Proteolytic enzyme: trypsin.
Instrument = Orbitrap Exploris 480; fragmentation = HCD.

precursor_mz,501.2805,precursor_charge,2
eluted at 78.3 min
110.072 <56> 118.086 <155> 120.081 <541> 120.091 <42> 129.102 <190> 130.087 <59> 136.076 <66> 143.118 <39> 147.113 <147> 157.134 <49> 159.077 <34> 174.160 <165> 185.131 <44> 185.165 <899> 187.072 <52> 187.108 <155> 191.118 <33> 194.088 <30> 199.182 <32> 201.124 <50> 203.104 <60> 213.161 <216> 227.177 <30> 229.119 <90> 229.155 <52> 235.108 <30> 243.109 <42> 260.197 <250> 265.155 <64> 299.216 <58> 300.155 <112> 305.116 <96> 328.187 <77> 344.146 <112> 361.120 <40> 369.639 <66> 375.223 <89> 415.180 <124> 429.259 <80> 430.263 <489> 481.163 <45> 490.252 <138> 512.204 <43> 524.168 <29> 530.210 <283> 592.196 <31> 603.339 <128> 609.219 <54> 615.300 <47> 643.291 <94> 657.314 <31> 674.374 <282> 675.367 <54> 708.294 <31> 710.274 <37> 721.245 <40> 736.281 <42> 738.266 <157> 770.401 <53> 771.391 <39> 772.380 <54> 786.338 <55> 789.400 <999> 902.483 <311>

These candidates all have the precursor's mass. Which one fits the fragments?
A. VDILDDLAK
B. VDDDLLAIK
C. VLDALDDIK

Answer: C, VLDALDDIK. The matched b and y ions number 4 for A, 3 for B and 10 for C.

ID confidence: 99%
Peak assignments: [(147.113, "y1"), (260.197, "y2"), (375.223, "y3"), (490.252, "y4"), (603.339, "y5"), (674.374, "y6"), (789.400, "y7"), (902.483, "y8"), (213.161, "b2"), (328.187, "b3"), (129.102, "y1-H2O"), (130.087, "y1-NH3"), (771.391, "y7-H2O"), (772.380, "y7-NH3"), (185.165, "a2"), (159.077, "int(DA-CO)"), (187.072, "int(DA)"), (201.124, "int(LD-CO)"), (229.119, "int(LD)"), (300.155, "int(LDA)"), (344.146, "int(LDD)"), (415.180, "int(DALD)")]